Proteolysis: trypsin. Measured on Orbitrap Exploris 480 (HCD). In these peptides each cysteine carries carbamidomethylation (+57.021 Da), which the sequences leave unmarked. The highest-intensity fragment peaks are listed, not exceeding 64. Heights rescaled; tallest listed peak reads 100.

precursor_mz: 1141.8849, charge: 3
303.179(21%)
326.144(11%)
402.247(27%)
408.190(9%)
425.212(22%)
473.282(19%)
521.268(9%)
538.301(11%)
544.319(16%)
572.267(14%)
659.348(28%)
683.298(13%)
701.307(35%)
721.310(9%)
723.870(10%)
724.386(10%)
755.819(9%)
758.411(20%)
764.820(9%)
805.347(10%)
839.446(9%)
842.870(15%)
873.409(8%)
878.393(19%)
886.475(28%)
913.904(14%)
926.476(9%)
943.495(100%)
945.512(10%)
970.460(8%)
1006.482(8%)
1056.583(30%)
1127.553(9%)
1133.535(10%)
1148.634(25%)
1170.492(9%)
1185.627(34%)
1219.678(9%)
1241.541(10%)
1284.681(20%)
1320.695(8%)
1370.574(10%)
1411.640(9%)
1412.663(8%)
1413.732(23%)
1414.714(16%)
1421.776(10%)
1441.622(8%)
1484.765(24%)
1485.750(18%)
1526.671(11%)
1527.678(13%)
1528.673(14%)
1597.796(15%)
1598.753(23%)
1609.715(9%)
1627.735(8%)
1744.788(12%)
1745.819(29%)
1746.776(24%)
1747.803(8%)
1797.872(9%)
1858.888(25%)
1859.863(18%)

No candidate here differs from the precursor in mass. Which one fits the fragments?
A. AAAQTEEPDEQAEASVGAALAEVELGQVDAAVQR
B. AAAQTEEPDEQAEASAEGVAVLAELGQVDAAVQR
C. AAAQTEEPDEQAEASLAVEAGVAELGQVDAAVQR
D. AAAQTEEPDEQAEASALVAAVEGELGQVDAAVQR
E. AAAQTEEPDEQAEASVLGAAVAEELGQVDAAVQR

Final answer: A, AAAQTEEPDEQAEASVGAALAEVELGQVDAAVQR. Looking at matched b and y ions, we get 20 for A, 16 for B, 16 for C, 16 for D and 18 for E.

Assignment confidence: near certain, 99%
Interpreted peaks:
* 303.179 = y2
* 402.247 = y3
* 425.212 = b5-H2O
* 473.282 = y4
* 544.319 = y5
* 572.267 = b6
* 659.348 = y6
* 683.298 = b7-H2O
* 701.307 = b7
* 758.411 = y7
* 886.475 = y8
* 926.476 = y9-NH3
* 943.495 = y9
* 1056.583 = y10
* 1170.492 = b11
* 1185.627 = y11
* 1241.541 = b12
* 1284.681 = y12
* 1370.574 = b13
* 1413.732 = y13
* 1441.622 = b14
* 1484.765 = y14
* 1609.715 = b16-H2O
* 1627.735 = b16